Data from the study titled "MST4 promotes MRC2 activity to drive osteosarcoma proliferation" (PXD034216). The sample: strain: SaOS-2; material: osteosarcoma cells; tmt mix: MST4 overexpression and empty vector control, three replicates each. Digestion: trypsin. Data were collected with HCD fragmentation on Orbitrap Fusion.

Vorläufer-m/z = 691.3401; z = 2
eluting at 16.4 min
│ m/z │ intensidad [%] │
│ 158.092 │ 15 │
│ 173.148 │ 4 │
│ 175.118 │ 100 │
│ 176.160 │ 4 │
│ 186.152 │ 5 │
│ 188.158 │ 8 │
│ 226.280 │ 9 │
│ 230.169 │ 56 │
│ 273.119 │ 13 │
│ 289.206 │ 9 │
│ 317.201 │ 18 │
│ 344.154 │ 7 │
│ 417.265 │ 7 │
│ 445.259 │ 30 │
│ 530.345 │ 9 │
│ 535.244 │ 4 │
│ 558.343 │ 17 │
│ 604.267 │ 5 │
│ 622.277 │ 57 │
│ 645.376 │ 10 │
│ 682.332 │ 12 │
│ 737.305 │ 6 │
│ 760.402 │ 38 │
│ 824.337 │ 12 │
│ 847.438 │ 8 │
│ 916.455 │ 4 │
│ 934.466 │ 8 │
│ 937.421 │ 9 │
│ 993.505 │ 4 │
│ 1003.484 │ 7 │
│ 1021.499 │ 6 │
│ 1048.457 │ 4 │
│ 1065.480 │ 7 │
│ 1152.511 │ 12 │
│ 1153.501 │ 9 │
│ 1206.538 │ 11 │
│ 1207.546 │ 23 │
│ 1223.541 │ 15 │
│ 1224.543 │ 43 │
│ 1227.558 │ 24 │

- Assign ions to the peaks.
  y(1) at 175.118, y(5) at 535.244, y(6) at 622.277, y(7) at 737.305, y(8) at 824.337, y(9) at 937.421, y(10) at 1065.480, b(1) at 317.201, b(2) at 445.259, b(3) at 558.343, b(4) at 645.376, b(5) at 760.402, b(6) at 847.438, b(7) at 934.466, b(8) at 1021.499, y(1)-NH3 at 158.092, y(2)-NH3 at 273.119, y(3)-NH3 at 344.154, y(6)-H2O at 604.267, y(10)-NH3 at 1048.457, b(7)-H2O at 916.455, b(8)-H2O at 1003.484, a(1) at 289.206, a(2) at 417.265, a(3) at 530.345, a(8) at 993.505, parent-H2O^2 at 682.332, tag ion at 230.169

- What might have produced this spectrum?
  [TMT6plex]-SQLSDSSSADR 99%

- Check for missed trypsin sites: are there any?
  No missed cleavages.

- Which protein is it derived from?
  Isoform 3 of Ligand-dependent corepressor (LCOR, Q96JN0-3), residues 819 to 829.

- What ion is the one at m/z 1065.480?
  The m/z 1065.480 peak is y(10), meaning the last 10 residues (QLSDSSSADR), charge 1+.

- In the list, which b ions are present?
  b1, b2, b3, b4, b5, b6, b7 and b8.